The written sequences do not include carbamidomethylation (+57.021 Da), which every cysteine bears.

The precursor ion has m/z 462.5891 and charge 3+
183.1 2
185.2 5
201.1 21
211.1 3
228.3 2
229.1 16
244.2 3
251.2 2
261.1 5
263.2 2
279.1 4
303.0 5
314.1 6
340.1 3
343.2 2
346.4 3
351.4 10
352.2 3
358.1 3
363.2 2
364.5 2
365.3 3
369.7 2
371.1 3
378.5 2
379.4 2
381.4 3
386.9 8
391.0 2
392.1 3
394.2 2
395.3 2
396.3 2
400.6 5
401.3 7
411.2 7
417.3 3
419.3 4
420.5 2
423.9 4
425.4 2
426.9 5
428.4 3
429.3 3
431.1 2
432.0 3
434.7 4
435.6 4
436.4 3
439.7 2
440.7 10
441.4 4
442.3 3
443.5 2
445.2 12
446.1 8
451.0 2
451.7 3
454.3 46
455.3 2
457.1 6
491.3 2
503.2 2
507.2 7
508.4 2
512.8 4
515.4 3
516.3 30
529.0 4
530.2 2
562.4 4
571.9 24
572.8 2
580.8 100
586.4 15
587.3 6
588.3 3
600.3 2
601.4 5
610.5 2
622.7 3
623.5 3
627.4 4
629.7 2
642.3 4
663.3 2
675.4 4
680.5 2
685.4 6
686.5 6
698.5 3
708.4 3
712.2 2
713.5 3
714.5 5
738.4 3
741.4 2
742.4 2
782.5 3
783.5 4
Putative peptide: AANHIPPVENVPK
Confidence: 0.99
PTMs: none
Elemental formula: C62H100N18O18
Theoretical neutral mass: 1384.7463 Da
Neutral mass: 1384.745 Da
Order not shown by the fragments: A1-I5, E9-V11, P12-K13
Fragment annotation: 571.9 b11++ | 229.1 a3+ or y4++ | 586.4 y5+ | 440.7 y8++ | 351.4 b7++ | 507.2 b5+ | 587.3 y5+ iso1 | 685.4 y6+ | 244.2 y2+ | 508.4 b5+ iso1

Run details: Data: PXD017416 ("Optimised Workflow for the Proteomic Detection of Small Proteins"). The biological source of the sample is Bacillus subtilis subsp. subtilis str. 168. Recorded for this sample: strain: 168 trp+; material: cells; extract: trypsin digest; method: LTQ Orbitrap Elite, CID. Enzymatic digestion was performed using trypsin. Fragmentation: CID. Fragment tolerance: 0.5 m/z.